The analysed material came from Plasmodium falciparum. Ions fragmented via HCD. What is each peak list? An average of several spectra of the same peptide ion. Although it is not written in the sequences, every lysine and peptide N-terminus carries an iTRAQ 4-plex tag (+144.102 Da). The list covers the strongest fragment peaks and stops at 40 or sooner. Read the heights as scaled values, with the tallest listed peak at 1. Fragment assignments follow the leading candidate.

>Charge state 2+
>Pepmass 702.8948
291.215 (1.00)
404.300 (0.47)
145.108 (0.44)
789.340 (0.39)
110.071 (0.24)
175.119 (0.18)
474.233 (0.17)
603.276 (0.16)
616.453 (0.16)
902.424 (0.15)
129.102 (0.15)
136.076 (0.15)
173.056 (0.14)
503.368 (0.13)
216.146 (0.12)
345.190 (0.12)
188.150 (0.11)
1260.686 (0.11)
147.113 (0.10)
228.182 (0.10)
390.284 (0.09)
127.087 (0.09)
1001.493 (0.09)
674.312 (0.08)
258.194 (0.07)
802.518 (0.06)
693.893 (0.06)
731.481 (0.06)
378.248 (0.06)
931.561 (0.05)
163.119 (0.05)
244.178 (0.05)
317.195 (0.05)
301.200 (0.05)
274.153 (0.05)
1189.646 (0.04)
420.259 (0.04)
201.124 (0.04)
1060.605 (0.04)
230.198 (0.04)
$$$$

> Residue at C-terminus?
K = lysine.

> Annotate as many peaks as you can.
291.215 → y1+
404.300 → y2+
503.368 → y3+
616.453 → y4+
731.481 → y5+
802.518 → y6+
931.561 → y7+
1060.605 → y8+
1189.646 → y9+
216.146 → b1+
345.190 → b2+
474.233 → b3+
603.276 → b4+
674.312 → b5+
789.340 → b6+
902.424 → b7+
1001.493 → b8+
188.150 → a1+
317.195 → a2+
693.893 → prec-H2O++
145.108 → whole tag

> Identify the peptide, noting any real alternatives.
AEEEADLVIK (99%)

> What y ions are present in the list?
y1, y2, y3, y4, y5, y6, y7, y8 and y9.

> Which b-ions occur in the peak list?
b1, b2, b3, b4, b5, b6, b7 and b8.

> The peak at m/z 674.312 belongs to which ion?
mz=674.312; ion=b5+; description=the first 5 residues (AEEEA), charge 1+